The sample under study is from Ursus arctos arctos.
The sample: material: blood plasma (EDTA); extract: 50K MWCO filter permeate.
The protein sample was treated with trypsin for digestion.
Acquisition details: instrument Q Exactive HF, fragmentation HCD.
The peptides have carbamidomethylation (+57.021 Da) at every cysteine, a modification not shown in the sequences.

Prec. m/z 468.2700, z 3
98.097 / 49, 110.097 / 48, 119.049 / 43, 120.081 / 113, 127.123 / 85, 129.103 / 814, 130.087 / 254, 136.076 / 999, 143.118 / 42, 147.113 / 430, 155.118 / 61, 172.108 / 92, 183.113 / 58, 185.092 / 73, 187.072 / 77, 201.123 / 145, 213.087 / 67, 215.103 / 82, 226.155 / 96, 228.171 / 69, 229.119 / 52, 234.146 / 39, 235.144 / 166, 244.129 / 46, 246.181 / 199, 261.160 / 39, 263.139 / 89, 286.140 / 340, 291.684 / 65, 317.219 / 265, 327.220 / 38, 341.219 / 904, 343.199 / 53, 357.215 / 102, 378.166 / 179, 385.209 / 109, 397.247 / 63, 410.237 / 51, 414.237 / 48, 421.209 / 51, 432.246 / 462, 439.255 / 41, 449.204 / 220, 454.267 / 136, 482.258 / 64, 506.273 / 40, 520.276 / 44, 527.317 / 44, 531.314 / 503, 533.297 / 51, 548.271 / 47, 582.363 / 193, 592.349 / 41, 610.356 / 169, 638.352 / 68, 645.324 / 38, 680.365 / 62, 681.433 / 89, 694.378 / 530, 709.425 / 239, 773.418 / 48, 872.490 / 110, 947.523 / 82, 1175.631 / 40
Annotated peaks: 129.103 is y1-18 | 130.087 is y1-17 | 136.076 is immonium Y | 147.113 is y1 | 155.118 is T[Dehydrated]V-28 internal | 183.113 is T[Dehydrated]V internal | 187.072 is DA internal | 201.123 is DL-28 internal | 215.103 is VD internal | 228.171 is b2 | 229.119 is DL internal | 235.144 is VY-28 internal | 244.129 is KD internal | 246.181 is y2 | 263.139 is VY internal | 286.140 is VDA internal | 317.219 is y3 | 343.199 is b3 | 357.215 is KDL internal | 378.166 is YVD internal | 385.209 is VDAV internal | 414.237 is y4-18 | 432.246 is y4 | 439.255 is b4-17 | 449.204 is YVDA internal | 527.317 is b5 | 531.314 is y5 | 582.363 is a6 | 592.349 is b6-18 | 610.356 is b6 | 681.433 is a7 | 694.378 is y6 | 709.425 is b7 | 872.490 is b8 | 947.523 is y9 | 1175.631 is y11
First choice: VKDLAT[Dehydrated]VYVDAVK [90%]
Molecular formula: C65H107N15O19
Precursor mass error: +1.0 ppm
Backbone bonds with an ion: 11 of 12
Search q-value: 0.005
Observed mass: 1401.788 Da
Stretches of unproven order: V1-K2